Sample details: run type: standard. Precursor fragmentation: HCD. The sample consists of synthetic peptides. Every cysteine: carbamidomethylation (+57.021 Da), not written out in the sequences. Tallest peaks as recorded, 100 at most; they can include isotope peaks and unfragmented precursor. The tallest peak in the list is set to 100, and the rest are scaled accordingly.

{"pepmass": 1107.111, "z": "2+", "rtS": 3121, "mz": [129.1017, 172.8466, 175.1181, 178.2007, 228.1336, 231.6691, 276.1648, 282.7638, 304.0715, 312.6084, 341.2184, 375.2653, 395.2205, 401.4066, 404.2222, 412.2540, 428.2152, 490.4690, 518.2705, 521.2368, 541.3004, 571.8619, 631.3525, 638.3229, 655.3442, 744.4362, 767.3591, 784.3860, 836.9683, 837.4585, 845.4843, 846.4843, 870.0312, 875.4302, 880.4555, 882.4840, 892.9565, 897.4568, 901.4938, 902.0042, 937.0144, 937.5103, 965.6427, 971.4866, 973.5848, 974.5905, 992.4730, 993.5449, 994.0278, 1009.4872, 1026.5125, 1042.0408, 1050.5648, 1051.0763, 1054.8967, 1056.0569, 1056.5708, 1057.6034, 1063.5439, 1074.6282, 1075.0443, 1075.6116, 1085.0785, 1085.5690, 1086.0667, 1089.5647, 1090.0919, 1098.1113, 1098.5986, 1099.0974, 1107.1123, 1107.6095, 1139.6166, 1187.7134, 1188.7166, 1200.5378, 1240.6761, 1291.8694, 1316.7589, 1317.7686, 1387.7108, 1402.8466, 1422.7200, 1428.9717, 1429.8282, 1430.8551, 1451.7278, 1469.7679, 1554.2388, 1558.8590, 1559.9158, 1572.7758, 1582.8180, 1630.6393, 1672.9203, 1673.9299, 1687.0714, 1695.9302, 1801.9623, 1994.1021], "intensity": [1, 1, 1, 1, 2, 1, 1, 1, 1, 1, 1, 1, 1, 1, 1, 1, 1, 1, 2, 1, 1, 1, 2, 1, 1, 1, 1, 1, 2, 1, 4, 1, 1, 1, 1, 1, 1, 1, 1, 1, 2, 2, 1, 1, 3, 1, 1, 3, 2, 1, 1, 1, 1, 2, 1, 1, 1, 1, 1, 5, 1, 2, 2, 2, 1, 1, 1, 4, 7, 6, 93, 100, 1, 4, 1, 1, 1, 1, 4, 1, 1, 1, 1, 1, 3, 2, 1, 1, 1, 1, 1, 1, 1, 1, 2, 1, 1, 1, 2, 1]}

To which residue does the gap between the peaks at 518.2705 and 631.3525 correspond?
The gap equals 113.0820 and corresponds to leucine or isoleucine (L/I), which has a residue mass of 113.0841.

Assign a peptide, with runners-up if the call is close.
INLAENELEITKTLLNQTR (0.99)

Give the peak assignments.
- y1, 175.1181
- b2, 228.1336
- y2, 276.1648
- b3, 341.2184
- y3, 404.2222
- b4, 412.2540
- int. NLAE, 428.2152
- y4, 518.2705
- b5, 541.3004
- y5, 631.3525
- b6-NH3, 638.3229
- b6, 655.3442
- y6, 744.4362
- b7-NH3, 767.3591
- b7, 784.3860
- y14²⁺, 836.9683
- y7, 845.4843
- y7+i, 846.4843
- b8-NH3, 880.4555
- y15-NH3²⁺, 892.9565
- b8, 897.4568
- y15²⁺, 901.4938
- y16²⁺, 937.0144
- y16²⁺+i, 937.5103
- y8, 973.5848
- y8+i, 974.5905
- y17²⁺, 993.5449
- b9-NH3, 1009.4872
- b9, 1026.5125
- y18-NH3²⁺, 1042.0408
- y18²⁺, 1050.5648
- y9-NH3, 1057.6034
- y9, 1074.6282
- precursor-H2O²⁺, 1098.1113
- precursor-NH3²⁺, 1098.5986
- precursor-NH3²⁺+i, 1099.0974
- precursor²⁺, 1107.1123
- precursor²⁺+i, 1107.6095
- b10, 1139.6166
- y10, 1187.7134
- y10+i, 1188.7166
- y11, 1316.7589
- y11+i, 1317.7686
- y12, 1429.8282
- b13, 1469.7679
- y13, 1558.8590
- y14, 1672.9203
- y14+i, 1673.9299
- b15, 1695.9302
- y15, 1801.9623

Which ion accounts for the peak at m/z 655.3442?
m/z 655.3442 is assigned as b6, that is, the first 6 residues (INLAEN), charge 1+.